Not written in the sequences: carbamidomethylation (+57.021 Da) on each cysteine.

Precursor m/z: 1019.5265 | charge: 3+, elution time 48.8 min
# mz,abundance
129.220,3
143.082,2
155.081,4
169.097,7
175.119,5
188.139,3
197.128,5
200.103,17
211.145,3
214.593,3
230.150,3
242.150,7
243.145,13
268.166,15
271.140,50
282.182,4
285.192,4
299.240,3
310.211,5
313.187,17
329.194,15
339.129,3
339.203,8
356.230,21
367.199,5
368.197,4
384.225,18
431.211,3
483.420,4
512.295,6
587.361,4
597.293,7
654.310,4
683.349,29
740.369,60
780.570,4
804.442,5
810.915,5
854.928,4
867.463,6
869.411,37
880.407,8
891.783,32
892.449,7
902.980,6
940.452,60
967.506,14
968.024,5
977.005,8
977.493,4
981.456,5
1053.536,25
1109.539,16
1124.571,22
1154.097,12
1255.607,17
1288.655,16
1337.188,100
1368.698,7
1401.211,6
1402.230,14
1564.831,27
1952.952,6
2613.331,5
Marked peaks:
ion	m/z
y1	175.119
y3	329.194
y7	683.349
y8	740.369
y9	869.411
y10	940.452
y11	1053.536
y12	1124.571
y13	1255.607
y14	1368.698
y16	1564.831
y23^2+	1154.097
y26^2+	1288.655
y27^2+	1337.188
y29^2+	1401.211
b2	143.082
b4	313.187
b5	384.225
a4	285.192
a5	356.230
internal GP	155.081
internal AP	169.097
internal PV	197.128
internal TK	230.150
internal AIG	242.150
internal PVL	310.211
internal IGAP	339.203
internal APPT	367.199
internal PPTATE	597.293
Candidate: AAIGAPPTATEGPETKPVLMALAEGPGAEGPR, probability 99%
Modified residues: none; Calculated mass: 3055.5648 Da; Error: -2.3 ppm; Matched intensity: 65%; Species: Homo sapiens; Observed mass: 3055.558 Da; Order taken from the database: P7-A9, T10-K16, P17-V18, P26-E29, G30-P31

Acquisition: The biological source of the sample is Homo sapiens. Precursors were fragmented using HCD.